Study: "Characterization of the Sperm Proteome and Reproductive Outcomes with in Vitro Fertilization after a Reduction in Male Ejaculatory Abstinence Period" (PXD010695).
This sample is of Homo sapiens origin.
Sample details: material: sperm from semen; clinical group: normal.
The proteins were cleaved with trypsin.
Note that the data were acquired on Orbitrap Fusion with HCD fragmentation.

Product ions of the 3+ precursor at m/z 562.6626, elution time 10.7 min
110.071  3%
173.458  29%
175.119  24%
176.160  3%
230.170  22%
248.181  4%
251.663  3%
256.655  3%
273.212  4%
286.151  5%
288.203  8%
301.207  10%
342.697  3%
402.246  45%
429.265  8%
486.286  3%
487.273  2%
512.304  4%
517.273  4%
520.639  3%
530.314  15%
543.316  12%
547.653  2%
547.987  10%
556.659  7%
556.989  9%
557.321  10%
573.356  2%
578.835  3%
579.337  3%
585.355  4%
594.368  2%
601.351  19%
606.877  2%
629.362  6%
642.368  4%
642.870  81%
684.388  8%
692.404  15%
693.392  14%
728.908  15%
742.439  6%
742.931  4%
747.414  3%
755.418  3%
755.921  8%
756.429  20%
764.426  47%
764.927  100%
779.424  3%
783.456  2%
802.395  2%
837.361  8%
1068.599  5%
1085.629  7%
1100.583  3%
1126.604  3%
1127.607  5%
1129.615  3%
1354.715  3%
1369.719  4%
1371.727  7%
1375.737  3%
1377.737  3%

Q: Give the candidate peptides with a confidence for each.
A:
* (+229.16)-AQTAPNK(+229.16)DVQR, probability 99%

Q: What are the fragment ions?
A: y1 = 175.12 | cleaved tag = 230.17 | a1 = 273.21 | y2-NH3 = 286.15 | b1 = 301.21 | y3 = 402.25 | b2 = 429.27 | b3-H2O = 512.30 | y4 = 517.27 | b3 = 530.31 | y7^2 = 543.32 | precursor-H2O^3 = 556.66 | precursor-NH3^3 = 556.99 | precursor-NH3^3 iso1 = 557.32 | a4 = 573.36 | y8^2 = 578.84 | y8^2 iso1 = 579.34 | b7^2 = 585.36 | b4 = 601.35 | y9^2 = 629.36 | b8^2 = 642.87 | y10-H2O^2 = 684.39 | b9^2 = 692.40 | y10^2 = 693.39 | b10^2 = 756.43 | internal PNK(+229.16)DV = 783.46 | y7-NH3 = 1068.60 | y7 = 1085.63

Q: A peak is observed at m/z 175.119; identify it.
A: m/z: 175.119 | Ion: y1 | Description: the last residue (R), charge 1+

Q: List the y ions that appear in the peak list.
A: y1, y3, y4, y7, y8, y9 and y10.

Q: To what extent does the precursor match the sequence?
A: Expected m/z 562.6615; deviation +2.0 ppm.